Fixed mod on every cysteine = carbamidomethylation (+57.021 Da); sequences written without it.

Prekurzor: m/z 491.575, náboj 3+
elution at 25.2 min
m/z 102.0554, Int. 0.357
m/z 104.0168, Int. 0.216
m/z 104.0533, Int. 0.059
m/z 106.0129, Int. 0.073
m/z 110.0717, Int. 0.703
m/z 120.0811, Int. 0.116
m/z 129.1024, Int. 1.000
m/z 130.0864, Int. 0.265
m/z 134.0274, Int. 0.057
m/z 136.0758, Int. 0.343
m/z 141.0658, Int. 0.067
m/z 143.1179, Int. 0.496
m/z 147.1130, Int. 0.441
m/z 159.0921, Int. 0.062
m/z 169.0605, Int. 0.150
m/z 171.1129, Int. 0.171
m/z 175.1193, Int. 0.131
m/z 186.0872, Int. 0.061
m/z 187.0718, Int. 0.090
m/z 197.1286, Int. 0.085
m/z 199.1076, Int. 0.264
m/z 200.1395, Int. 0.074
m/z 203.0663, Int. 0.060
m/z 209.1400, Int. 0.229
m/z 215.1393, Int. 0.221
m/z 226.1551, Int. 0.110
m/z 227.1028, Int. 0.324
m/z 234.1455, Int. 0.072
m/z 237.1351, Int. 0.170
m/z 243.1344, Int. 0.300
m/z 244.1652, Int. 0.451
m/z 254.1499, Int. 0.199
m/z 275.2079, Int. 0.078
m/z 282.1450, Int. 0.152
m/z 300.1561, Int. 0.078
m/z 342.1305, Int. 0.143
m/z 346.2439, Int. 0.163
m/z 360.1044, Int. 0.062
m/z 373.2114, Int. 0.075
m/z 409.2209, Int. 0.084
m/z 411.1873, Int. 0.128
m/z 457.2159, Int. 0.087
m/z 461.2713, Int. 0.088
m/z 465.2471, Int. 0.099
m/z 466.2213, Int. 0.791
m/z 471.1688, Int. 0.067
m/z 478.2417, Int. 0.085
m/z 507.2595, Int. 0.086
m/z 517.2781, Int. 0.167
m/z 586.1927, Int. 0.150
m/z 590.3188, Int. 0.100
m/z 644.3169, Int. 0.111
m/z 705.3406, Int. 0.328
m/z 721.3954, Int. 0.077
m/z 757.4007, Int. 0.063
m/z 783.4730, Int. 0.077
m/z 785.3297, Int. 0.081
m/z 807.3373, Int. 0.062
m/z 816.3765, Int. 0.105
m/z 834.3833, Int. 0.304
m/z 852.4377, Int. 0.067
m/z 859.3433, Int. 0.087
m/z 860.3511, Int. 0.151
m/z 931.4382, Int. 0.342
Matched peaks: [(102.0554, "a1"), (129.1024, "y1-H2O"), (130.0864, "y1-NH3"), (147.1130, "y1"), (169.0605, "b2-H2O"), (187.0718, "b2"), (275.2079, "y2"), (282.1450, "b3-H2O"), (300.1561, "b3"), (342.1305, "int(PED)"), (346.2439, "y3"), (360.1044, "int(DED)"), (411.1873, "b4-H2O"), (457.2159, "y8-H2O 2+"), (461.2713, "y4"), (466.2213, "y8 2+"), (471.1688, "int(PEDE)"), (590.3188, "y5"), (705.3406, "y6"), (816.3765, "y7-H2O"), (834.3833, "y7"), (931.4382, "y8")]
Candidates: {"EGLELPEDEDAKK": "confident"}
Mods: none
Formula: C62H101N15O26
Theoretical neutral mass: 1471.7042 Da
Share of listed intensity explained: 44%
Bond coverage: 10 of 12
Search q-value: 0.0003
Order not fixed by the main ion series: E1-G2, E4-L5

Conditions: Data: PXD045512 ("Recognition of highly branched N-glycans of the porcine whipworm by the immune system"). The analysed material came from Trichuris suis. The protease here was trypsin. What were the spectra measured on? Q Exactive.